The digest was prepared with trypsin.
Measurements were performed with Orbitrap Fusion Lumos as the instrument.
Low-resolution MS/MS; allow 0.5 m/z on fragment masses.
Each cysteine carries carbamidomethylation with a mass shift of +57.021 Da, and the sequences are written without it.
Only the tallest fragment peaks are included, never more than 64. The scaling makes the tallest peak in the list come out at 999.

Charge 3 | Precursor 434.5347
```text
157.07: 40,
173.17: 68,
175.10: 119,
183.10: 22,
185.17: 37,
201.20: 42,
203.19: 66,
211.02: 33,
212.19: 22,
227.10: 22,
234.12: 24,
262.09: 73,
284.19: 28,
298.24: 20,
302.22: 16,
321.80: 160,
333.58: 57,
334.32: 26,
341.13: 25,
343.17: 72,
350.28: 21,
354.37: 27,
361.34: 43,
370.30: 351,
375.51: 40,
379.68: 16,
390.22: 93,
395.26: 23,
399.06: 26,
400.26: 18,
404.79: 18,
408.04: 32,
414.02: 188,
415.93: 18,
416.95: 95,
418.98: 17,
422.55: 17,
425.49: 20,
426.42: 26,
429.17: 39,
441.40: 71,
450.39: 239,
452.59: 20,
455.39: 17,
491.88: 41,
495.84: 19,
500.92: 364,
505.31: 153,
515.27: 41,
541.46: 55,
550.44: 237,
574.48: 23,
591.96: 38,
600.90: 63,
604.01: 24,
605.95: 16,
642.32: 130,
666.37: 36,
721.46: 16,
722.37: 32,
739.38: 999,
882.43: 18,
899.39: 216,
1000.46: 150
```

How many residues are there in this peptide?
The peptide is 11 residues long.

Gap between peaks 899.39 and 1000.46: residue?
The residue matching the gap of 101.07 is threonine (T), residue mass 101.05.

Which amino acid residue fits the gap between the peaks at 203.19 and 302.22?
Gap of 99.03 observed, consistent with residue mass 99.07 for valine (V).

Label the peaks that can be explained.
175.10: y1
262.09: y2
390.22: y3
505.31: y4
642.32: y5
739.38: y6
370.30: y6++
899.39: y7
450.39: y7++
1000.46: y8
500.92: y8++
550.44: y9++
600.90: y10++
203.19: b2
302.22: b3
722.37: y6-NH3
185.17: b2-H2O
284.19: b3-H2O
321.80: y5++ or b6-H2O++

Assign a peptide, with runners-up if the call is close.
1. TTVTCPHDQSR (99%)

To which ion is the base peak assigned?
Peak at m/z 739.38, assigned y6: the last 6 residues (PHDQSR), charge 1+.

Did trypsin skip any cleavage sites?
No.